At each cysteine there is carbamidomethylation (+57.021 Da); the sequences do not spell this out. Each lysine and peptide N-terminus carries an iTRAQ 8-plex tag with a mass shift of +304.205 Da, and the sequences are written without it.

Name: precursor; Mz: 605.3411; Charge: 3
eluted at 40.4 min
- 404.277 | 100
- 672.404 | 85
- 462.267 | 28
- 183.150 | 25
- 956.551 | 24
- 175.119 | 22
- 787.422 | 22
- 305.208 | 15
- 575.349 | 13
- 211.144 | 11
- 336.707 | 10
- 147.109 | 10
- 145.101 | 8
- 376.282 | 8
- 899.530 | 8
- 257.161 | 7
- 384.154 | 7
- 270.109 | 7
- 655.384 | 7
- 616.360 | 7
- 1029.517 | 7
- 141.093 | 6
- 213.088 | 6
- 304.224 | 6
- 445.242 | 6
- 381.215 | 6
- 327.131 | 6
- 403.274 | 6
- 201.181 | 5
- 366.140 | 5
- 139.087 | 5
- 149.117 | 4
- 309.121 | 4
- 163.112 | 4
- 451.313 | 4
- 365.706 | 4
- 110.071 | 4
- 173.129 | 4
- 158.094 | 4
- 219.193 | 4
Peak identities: y1 (175.119), y4 (462.267), y5 (575.349), y6 (672.404), y6(2+) (336.707), y9 (899.530), y10 (956.551), b1 (404.277), b3 (616.360), b6 (787.422), b10 (1029.517), y1-NH3 (158.094), y2-NH3 (257.161), y4-NH3 (445.242), a1 (376.282), internal LP-CO (183.150), internal LP (211.144), internal PN(deam) (213.088), internal PN(deam)G (270.109), internal PN(deam)GG (327.131), internal PN(deam)GGG (384.154)
Top hit: VPN(deam)GGGAGGGLPISTVR, 95%
Modified residues: deamidation on N3 | Calculated mass: 1813.0001 Da | Share of listed intensity explained: 79% | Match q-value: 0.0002 | Stretches of unproven order: P2-N3, S14-V16

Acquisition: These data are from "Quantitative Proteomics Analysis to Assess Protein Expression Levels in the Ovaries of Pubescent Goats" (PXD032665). The sample was taken from Capra hircus. The sample: strain: Anhui white goat; material: ovary; itraq mix: prepubertal and pubertal ovaries. Cleavage enzyme: trypsin. Analysis was carried out on Q Exactive HF.